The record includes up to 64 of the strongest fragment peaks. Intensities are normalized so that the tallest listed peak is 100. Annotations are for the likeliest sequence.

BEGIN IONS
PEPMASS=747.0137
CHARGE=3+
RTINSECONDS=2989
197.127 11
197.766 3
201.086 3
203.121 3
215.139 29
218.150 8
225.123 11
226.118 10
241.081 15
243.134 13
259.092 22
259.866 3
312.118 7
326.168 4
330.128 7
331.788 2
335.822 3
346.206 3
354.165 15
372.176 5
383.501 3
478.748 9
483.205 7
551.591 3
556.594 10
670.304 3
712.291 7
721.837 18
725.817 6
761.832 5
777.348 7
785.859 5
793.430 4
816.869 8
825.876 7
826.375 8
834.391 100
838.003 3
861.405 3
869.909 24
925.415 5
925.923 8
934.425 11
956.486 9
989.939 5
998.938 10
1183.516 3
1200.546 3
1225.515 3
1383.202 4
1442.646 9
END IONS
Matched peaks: int EA 201.086, a2 215.139, y2 218.150, b2-H2O 225.123, int PQ 226.118, int EE-H2O 241.081, b2 243.134, int EE 259.092, int EEA-H2O 312.118, int EEA 330.128, y3 346.206, b3-H2O 354.165, b3 372.176, y7^2+ 478.748, b4-H2O 483.205, y12^2+ 721.837, y13-NH3^2+ 777.348, y13^2+ 785.859, y6 793.430, y14-NH3^2+ 825.876, y14-NH3^2+ isotope 826.375, y14^2+ 834.391, y15-NH3^2+ 861.405, y15^2+ 869.909, y16-H2O^2+ 925.415, y16-NH3^2+ 925.923, y16^2+ 934.425, y7 956.486, y17-H2O^2+ 989.939, y17^2+ 998.938, y9-NH3 1183.516, y9 1200.546, y12 1442.646
Candidate peptides:
* ELEEAPQGGQEDYRQYQAK (confidence 99%)
Mods: none | Calculated monoisotopic mass: 2238.0189 Da | Precursor mass error: +0.2 ppm | Bonds covered: 11 of 18 | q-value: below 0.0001 | Residues the ladder does not order: E1-L2, G8-Q10, E11-D12, R14-Y16, A18-K19

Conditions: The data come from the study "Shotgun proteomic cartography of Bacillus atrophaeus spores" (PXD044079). Sampled organism(s): Bacillus atrophaeus ATCC 9372. Sample details: strain: ATCC 9372; material: spores; extract: SDS-PAGE single band, trypsin digest. Digest: trypsin. Which instrument? Q Exactive HF.